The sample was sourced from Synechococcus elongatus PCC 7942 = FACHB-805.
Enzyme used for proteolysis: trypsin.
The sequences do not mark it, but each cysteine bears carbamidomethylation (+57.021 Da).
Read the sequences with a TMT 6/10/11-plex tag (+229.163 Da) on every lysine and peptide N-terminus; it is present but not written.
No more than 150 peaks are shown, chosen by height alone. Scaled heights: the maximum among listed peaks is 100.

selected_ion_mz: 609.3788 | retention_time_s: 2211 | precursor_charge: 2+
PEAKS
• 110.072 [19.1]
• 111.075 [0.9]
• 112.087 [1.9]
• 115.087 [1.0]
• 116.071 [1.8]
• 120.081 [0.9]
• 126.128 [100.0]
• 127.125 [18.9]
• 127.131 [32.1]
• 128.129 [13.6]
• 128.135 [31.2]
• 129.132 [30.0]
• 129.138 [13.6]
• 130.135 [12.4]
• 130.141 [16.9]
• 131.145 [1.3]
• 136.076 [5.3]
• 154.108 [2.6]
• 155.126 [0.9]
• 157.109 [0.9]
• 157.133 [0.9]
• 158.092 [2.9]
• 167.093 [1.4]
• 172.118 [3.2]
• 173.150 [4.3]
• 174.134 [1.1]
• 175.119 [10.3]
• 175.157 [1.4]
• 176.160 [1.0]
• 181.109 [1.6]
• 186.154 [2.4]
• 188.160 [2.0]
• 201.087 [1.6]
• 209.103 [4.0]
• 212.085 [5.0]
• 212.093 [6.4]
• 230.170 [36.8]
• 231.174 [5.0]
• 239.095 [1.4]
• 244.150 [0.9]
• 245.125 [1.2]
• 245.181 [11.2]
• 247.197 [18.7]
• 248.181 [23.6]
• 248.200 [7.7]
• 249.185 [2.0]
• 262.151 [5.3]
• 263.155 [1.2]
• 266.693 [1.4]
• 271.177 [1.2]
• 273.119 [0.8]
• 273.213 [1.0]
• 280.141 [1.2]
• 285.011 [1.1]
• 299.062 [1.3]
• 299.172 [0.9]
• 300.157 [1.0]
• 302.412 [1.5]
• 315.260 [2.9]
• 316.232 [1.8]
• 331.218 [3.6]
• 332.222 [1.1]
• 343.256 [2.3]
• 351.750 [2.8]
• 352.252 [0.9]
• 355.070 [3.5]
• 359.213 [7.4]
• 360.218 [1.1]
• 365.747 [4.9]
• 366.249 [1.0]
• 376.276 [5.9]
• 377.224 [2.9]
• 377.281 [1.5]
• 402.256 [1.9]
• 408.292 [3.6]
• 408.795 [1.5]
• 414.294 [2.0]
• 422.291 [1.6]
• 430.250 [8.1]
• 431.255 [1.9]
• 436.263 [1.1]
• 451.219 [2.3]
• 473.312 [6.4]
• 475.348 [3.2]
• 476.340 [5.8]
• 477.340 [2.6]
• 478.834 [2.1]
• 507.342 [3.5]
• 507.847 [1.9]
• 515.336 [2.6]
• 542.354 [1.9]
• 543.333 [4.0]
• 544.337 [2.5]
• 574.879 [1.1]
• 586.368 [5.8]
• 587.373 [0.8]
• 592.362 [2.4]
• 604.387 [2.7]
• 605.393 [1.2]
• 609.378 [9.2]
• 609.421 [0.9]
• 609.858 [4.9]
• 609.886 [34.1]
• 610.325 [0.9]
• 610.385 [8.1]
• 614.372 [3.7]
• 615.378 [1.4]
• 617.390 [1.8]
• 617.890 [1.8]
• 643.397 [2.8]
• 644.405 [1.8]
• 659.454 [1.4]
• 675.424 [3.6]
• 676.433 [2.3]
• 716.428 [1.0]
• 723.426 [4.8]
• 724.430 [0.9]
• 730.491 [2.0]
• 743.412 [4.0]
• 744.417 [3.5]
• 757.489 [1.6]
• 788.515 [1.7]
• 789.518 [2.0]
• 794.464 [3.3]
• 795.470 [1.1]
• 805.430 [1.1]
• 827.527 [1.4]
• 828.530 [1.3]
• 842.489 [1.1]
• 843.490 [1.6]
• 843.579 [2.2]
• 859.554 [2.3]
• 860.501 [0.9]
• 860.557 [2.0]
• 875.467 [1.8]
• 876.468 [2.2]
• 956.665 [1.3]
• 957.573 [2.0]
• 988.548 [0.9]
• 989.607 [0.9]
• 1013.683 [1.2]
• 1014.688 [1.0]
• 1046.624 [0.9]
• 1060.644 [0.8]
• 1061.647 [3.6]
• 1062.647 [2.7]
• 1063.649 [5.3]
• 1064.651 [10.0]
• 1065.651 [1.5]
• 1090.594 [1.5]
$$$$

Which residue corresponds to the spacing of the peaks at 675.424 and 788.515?
The spacing of 113.091 matches leucine or isoleucine (L/I), whose residue mass is 113.084.

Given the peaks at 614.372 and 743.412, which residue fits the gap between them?
The gap amounts to 129.040; the matching residue is glutamate (E) at residue mass 129.043.

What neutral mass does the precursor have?
1216.743 Da, obtained as 2 × (m/z − 1.00728).

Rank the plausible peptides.
EAIAEVK
Chance of being right: 99%
Competing matches: none close

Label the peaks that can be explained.
126.128 reporter, 230.170 whole tag, 127.131 reporter, 128.135 reporter, 129.132 reporter, 127.125 reporter, 130.141 reporter, 128.129 reporter, 129.138 reporter, 130.135 reporter, 609.378 precursor 2+, 430.250 b2, 359.213 b1, 376.276 y1, 231.174 whole tag iso1, 543.333 b3, 743.412 b5, 614.372 b4, 331.218 a1, 675.424 y4, 744.417 b5 iso1, 475.348 y2, 604.387 y3, 515.336 a3, 544.337 b3 iso1, 676.433 y4 iso1, 859.554 y6, 860.557 y6 iso1, 402.256 a2, 431.255 b2 iso1, 788.515 y5, 377.281 y1 iso1, 615.378 b4 iso1, 131.145 reporter, 605.393 y3 iso1, 360.218 b1 iso1, 332.222 a1 iso1, 842.489 b6

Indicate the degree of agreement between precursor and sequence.
The calculated value is m/z 609.3789, and the resulting error is -0.2 ppm.